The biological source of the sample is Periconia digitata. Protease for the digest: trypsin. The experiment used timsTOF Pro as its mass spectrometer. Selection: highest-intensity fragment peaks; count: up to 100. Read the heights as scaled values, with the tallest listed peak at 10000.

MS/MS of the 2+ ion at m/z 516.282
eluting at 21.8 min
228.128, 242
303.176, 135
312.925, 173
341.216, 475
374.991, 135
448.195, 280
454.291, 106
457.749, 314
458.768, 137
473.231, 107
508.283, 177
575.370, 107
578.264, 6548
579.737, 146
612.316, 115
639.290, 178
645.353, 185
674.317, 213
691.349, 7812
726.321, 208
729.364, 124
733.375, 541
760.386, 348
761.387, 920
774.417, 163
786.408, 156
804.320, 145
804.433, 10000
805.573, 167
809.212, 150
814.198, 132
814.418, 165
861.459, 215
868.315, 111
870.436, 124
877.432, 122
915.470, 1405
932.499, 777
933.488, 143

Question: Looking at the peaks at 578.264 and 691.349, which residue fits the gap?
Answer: The observed gap, 113.085, agrees with the residue mass of leucine or isoleucine (L/I), 113.084.

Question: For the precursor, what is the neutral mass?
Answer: Neutral mass: 1030.549 Da; formula: (m/z − 1.00728) × 2.

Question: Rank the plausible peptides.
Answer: {"VQILGMSQR": "high"}

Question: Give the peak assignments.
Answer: b2 = 228.128 | y2 = 303.176 | b3 = 341.216 | y8-H2O²⁺ = 457.749 | y5 = 578.264 | y6-NH3 = 674.317 | y6 = 691.349 | y7 = 804.433 | y8-NH3 = 915.470 | y8 = 932.499

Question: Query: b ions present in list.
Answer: b2 and b3.